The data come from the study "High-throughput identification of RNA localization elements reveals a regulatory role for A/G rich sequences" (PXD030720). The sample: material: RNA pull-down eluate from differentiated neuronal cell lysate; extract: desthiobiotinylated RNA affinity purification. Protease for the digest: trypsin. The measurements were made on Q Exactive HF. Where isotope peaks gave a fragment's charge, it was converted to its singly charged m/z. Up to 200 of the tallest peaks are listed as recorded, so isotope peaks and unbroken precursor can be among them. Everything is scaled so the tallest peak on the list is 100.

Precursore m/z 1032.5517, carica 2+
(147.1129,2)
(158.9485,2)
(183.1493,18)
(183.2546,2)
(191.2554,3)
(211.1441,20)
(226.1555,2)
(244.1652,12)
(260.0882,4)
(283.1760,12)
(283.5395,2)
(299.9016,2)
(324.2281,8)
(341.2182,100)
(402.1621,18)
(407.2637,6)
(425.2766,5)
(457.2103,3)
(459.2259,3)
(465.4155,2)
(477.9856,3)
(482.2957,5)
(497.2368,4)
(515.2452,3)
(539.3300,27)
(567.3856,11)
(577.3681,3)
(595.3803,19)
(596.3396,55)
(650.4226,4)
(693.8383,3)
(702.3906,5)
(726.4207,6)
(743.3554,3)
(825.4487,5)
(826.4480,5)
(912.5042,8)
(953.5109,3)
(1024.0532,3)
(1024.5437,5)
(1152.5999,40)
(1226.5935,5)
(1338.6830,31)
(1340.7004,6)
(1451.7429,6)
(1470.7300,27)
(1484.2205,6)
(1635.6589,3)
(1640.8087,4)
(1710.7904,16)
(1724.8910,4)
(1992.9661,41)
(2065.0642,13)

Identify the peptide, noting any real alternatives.
PLLTGLMWAQQGATPGTPPK (99%)

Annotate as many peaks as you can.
[(147.1129, "y1+"), (244.1652, "y2+"), (341.2182, "y3+"), (596.3396, "y6+"), (825.4487, "y9+"), (953.5109, "y10+"), (1152.5999, "y12+"), (1338.6830, "y13+"), (211.1441, "b2+"), (324.2281, "b3+"), (425.2766, "b4+"), (482.2957, "b5+"), (595.3803, "b6+"), (726.4207, "b7+"), (912.5042, "b8+"), (226.1555, "y2-H2O+"), (407.2637, "b4-H2O+"), (577.3681, "b6-H2O+"), (1451.7429, "b14-NH3+"), (183.1493, "a2+"), (567.3856, "a6+"), (826.4480, "y9+ isotope")]